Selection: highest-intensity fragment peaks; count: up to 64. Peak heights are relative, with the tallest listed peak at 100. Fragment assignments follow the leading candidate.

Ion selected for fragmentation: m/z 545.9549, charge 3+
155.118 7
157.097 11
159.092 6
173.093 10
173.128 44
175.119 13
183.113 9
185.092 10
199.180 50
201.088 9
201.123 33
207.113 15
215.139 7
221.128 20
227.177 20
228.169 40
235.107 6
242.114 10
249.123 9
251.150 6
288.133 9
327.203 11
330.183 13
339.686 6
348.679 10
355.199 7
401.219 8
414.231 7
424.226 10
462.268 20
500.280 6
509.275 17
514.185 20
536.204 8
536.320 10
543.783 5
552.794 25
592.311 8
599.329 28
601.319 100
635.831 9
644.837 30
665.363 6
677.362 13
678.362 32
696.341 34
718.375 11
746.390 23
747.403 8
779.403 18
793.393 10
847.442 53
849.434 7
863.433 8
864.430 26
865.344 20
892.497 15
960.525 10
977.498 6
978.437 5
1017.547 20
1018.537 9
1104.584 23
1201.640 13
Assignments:
ion	m/z
y1	175.12
y4	462.27
y5	599.33
y6	746.39
y7	847.44
y7++	424.23
y8	960.53
y9	1017.55
y9++	509.28
y10	1104.58
y10++	552.79
y11	1201.64
y11++	601.32
y12++	644.84
y13++	718.38
b2	201.12
y10-H2O++	543.78
y11-H2O++	592.31
y12-H2O++	635.83
b2-H2O	183.11
b3-H2O	330.18
a2	173.13
int. SP-CO	157.10
int. SP	185.09
int. FS-CO	207.11
int. IT	215.14
int. TF-CO	221.13
int. FS	235.11
int. PSG	242.11
int. TF	249.12
int. PSGI	355.20
Potential peptides:
1. VTFSPSGITFHSVTR	confident
Molecular formula: C74H114N20O22
Bond coverage: 11 of 14
Observed mass: 1634.843 Da

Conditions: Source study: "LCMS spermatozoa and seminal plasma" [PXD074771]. Sample species: Equus caballus. Recorded for this sample: material: spermatozoa (semen pellet). Peptides were generated by digestion with trypsin. Mass spectrometer: Q Exactive HF. Fragmentation method: HCD.